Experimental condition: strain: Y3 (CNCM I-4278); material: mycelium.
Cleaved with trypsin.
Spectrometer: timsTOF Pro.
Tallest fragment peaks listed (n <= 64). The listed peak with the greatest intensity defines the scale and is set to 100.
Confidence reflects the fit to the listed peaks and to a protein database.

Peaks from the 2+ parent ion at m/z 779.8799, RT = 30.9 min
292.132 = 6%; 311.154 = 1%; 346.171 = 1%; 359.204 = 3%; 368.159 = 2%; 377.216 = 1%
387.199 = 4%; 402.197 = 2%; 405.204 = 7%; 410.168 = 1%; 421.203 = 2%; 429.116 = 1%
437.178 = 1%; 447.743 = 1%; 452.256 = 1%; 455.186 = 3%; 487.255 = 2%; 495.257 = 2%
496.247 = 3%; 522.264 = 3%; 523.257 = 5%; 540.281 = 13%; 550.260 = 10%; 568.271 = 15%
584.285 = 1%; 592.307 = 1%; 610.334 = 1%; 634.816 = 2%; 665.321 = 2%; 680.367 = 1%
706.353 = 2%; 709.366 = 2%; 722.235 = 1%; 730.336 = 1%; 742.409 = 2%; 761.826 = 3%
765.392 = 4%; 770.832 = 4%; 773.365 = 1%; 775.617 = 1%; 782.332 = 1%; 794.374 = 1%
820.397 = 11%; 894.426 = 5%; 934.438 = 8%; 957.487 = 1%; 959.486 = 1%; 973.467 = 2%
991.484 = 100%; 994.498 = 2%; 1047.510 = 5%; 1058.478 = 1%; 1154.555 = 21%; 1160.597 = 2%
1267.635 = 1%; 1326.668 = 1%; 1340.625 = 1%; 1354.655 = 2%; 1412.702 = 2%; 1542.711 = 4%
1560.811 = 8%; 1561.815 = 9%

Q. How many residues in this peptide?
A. Peptide length = 14 residues.

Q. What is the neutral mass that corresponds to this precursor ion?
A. 1557.745 Da, from (m/z − 1.00728) × 2.

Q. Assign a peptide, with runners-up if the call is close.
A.
1. FGSLYPEGTTMLSR, 99%

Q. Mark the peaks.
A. y(7) at 765.392, y(8) at 894.426, y(9) at 991.484, y(9)++ at 496.247, y(10) at 1154.555, y(11) at 1267.635, y(12) at 1354.655, y(13)++ at 706.353, b(3) at 292.132, b(5) at 568.271, b(6) at 665.321, b(7) at 794.374, y(9)-H2O at 973.467, b(4)-H2O at 387.199, b(5)-H2O at 550.260, b(9)-H2O at 934.438, a(5) at 540.281